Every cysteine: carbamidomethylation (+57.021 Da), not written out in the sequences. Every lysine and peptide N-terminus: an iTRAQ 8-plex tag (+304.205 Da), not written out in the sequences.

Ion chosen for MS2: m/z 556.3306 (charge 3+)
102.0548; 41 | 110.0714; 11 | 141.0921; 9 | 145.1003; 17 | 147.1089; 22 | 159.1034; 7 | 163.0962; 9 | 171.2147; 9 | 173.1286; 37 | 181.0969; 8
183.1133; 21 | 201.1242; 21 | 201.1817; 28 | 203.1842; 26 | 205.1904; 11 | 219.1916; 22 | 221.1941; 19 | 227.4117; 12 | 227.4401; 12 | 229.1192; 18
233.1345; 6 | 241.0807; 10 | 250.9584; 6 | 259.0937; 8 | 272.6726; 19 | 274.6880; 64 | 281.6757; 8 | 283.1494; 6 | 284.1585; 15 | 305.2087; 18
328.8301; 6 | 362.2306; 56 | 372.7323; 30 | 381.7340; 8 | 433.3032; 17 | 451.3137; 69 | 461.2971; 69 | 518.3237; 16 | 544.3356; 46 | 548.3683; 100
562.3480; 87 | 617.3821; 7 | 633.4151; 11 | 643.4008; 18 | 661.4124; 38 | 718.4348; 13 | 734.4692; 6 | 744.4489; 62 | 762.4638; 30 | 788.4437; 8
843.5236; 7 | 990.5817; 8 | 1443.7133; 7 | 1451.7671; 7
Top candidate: GVTVTVEEPK (prob. 99%)
PTMs: only the fixed ones; Calculated monoisotopic mass: 1665.9763 Da; Explained intensity: 69%; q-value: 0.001; Measured neutral mass: 1665.970 Da
Fragment matches: 102.05 -> immonium E | 173.13 -> int VT-CO | 183.11 -> int VT-H2O | 201.12 -> int VT | 229.12 -> int VE | 241.08 -> int EE-H2O | 259.09 -> int EE | 274.69 -> y2++ | 305.21 -> tag ion | 362.23 -> b1 | 433.30 -> a2 | 451.31 -> y1 | 461.30 -> b2 | 544.34 -> b3-H2O | 548.37 -> y2 | 562.35 -> b3 | 643.40 -> b4-H2O | 661.41 -> b4 | 734.47 -> a5 | 744.45 -> b5-H2O | 762.46 -> b5 | 788.44 -> y4-H2O | 843.52 -> b6-H2O | 990.58 -> b7

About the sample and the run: Sample origin: Capra hircus. The peptides result from digestion with trypsin. Source instrument: Q Exactive HF.